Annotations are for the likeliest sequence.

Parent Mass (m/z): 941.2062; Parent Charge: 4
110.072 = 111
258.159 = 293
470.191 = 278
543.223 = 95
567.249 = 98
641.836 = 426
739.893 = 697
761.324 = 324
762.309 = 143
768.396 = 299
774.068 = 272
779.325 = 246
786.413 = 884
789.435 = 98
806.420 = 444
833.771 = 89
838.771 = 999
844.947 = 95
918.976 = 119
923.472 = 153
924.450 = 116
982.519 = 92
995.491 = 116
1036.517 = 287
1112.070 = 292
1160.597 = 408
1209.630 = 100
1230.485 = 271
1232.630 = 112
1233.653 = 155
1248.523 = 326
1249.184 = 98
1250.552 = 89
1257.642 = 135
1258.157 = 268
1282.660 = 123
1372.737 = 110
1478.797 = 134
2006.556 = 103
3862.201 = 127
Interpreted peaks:
* 786.413 = y7
* 923.472 = y8
* 1282.660 = y11
* 641.836 = y11++
* 1478.797 = y13
* 739.893 = y13++
* 789.435 = y14++
* 1112.070 = y19++
* 1160.597 = y20++
* 774.068 = y20+++
* 806.420 = y21+++
* 1257.642 = y22++
* 838.771 = y22+++
* 779.325 = b8
* 1248.523 = b12
* 258.159 = y2-H2O
* 768.396 = y7-H2O
* 844.947 = y15-NH3++
* 761.324 = b8-H2O
* 1230.485 = b12-H2O
* 470.191 = EPDQ internal
* 110.072 = immonium H
Hits:
1) ASFGEGTEPDQEPPPPYQEQVPVPVYHPTPSQTR - high, 90%
Modifications: none
Chemical formula: C168H245N43O56
Error: +8.3 ppm
Bonds covered: 10 of 33
Source protein: RING finger protein 11 (RNF11, Q9Y3C5)
Position in protein: 24-57
Observed mass: 3760.796 Da

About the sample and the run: The sample comes from Homo sapiens. Protein cleavage by trypsin. Fragmentation method: HCD.